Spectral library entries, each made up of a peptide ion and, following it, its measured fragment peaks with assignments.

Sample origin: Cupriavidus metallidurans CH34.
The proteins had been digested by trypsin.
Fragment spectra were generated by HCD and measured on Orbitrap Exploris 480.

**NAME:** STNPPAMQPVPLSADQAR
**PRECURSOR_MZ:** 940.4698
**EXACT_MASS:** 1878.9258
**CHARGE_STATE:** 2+
# Ion m/z|rel_int (%)|Annotation
789.41|100|y(15)(2+)
1053.57|96|y(10)
857.45|40|y(8)
1480.76|31|y(14)
1181.62|20|y(11)
525.25|20|int(PPAMQ)
1312.67|18|y(12)
374.21|16|y(3)
1164.60|15|y(11)-NH3
266.15|12|int(PPA)
397.19|10|int(PPAM)
1383.70|9|y(13)
1577.81|9|y(15)
721.37|7|
827.37|7|b(8)
428.20|6|int(PAMQ)
647.31|5|y(6)
175.12|5|y(1)
1163.61|5|y(11)-H2O
780.90|5|y(15)-NH3(2+)
740.88|5|y(14)(2+)
285.12|4|b(3)-H2O
303.13|4|b(3)
699.31|4|b(7)
414.22|4|
400.18|4|b(4)
956.51|4|y(9)
283.18|3|
497.25|3|
171.08|3|b(2)-H2O
300.14|3|int(PAM)
169.10|3|int(PA)
693.37|3|
369.19|3|
1204.60|3|
184.11|3|int(NP-CO)
664.28|3|
840.43|3|y(8)-NH3
682.29|3|b(7)-NH3
568.27|3|b(6)
383.16|2|b(4)-NH3
1036.54|2|y(10)-NH3
489.24|2|y(4)
1463.73|2|y(14)-NH3
829.40|2|
639.30|2|
195.11|2|int(PP)
484.23|2|
167.08|2|
377.18|2|
380.19|2|int(NPPA)
363.17|2|
551.25|2|b(6)-NH3
189.09|2|b(2)
260.11|2|int(MQ)
212.10|2|int(NP)
809.36|2|b(8)-H2O
429.22|2|
297.12|2|
212.14|2|
612.28|2|
1035.54|2|
624.31|2|int(PAMQPV)
167.12|1|int(PP-CO)
605.24|1|
480.21|1|b(5)-NH3
622.28|1|
810.35|1|b(8)-NH3
792.34|1|
511.24|1|
508.23|1|
1314.65|1|
317.16|1|
799.38|1|a(8)
797.42|1|
448.18|1|
681.30|1|b(7)-H2O
374.16|1|
560.28|1|y(5)
292.13|1|
364.16|1|
857.23|1|
567.24|1|
582.31|1|y(11)-H2O(2+)
707.28|1|
246.16|1|y(2)
335.17|1|
216.10|1|int(TN)
238.15|1|
841.42|1|
780.40|1|y(15)-H2O(2+)
309.16|1|int(NPP)
528.25|1|
//
ID confidence: 99%

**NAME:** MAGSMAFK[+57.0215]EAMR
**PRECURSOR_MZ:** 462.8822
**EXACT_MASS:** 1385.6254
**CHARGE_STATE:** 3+
# Ion m/z|rel_int (%)|Annotation
175.09|100|a(2)
838.42|98|y(6)
909.46|96|y(7)
223.11|80|
691.36|70|y(5)
506.24|61|y(4)
175.12|61|y(1)
159.11|48|
234.14|46|
216.10|41|int(AGS)
674.38|41|
561.30|38|
147.11|37|
377.20|35|y(3)
738.38|35|
258.09|33|int(GSM-H2O)
251.10|29|
455.23|26|y(7)(2+)
203.08|24|b(2)
363.20|22|
157.10|19|
326.17|19|
520.75|17|y(8)(2+)
186.12|17|
614.36|16|
347.14|16|b(4)
460.29|16|
592.78|15|y(10)(2+)
197.13|15|
1040.50|15|y(8)
169.10|14|
367.19|14|
219.08|13|int(SM)
366.19|13|
419.72|13|y(6)(2+)
276.10|13|int(GSM)
271.14|12|
145.06|12|int(GS)
191.09|11|int(SM-CO)
216.13|11|
253.13|11|
199.11|10|
558.34|10|
739.37|10|
235.11|9|
198.09|9|int(AGS-H2O)
207.11|9|
365.19|9|
382.22|9|
575.31|9|
329.13|9|b(4)-H2O
173.13|9|
316.17|8|
173.09|8|
508.25|8|
307.69|8|
699.35|8|
646.33|8|
319.14|7|a(4)
628.29|7|y(11)(2+)
598.29|7|
474.27|7|
185.09|7|
158.06|7|
203.12|7|
258.14|7|
378.20|7|
315.16|7|int(K[+57.0215]E)
864.44|7|
793.40|6|
204.13|6|
381.21|6|
723.37|6|
442.20|6|
821.40|6|y(6)-NH3
187.11|6|
741.48|6|
346.18|6|y(5)(2+)
564.77|6|
171.11|6|
327.17|6|
309.15|6|
306.16|6|y(2)
219.11|6|
220.31|5|
178.09|5|
715.41|5|
191.07|5|
169.52|5|
//
ID confidence: 90%

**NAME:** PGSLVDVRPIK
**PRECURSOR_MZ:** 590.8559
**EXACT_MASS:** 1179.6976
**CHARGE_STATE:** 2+
# Ion m/z|rel_int (%)|Annotation
612.42|100|y(5)
242.11|73|b(3)
1083.65|61|y(10)
727.45|60|y(6)
155.08|56|b(2)
826.51|51|y(7)
327.20|27|a(4)
355.20|26|b(4)
1026.64|26|y(9)
224.10|21|b(3)-H2O
147.11|20|y(1)
337.19|20|b(4)-H2O
939.60|20|y(8)
127.09|19|a(2)
484.33|15|
309.19|10|
288.17|10|
513.35|10|y(4)
183.15|10|int(PI-CO)
569.29|10|b(6)
173.13|10|int(SL-CO)
152.06|10|
136.08|9|
129.10|9|y(1)-H2O
130.09|9|y(1)-NH3
955.55|9|
223.16|9|
136.06|9|
357.25|8|y(3)
599.35|8|
143.08|7|
272.18|7|
175.12|7|
214.12|7|a(3)
191.09|7|
201.12|7|int(SL)
219.08|7|
574.26|7|
159.09|7|
426.27|7|a(5)
240.13|6|
333.15|6|
542.84|6|
251.15|6|
185.17|6|
573.28|6|
141.10|6|
698.42|6|
710.42|5|y(6)-NH3
239.15|5|
1065.65|5|y(10)-H2O
243.15|5|
819.44|5|
526.81|5|
582.35|5|precursor-NH3(2+)
242.14|5|
581.85|5|precursor-H2O(2+)
211.14|5|int(PI)
1028.65|5|
824.47|5|b(8)
270.16|4|
504.95|4|
454.27|4|b(5)
696.39|4|
256.18|4|
371.21|4|
1006.59|4|
255.15|4|
241.30|4|
817.96|4|
333.24|4|
170.06|4|
175.09|4|
//
ID confidence: 99%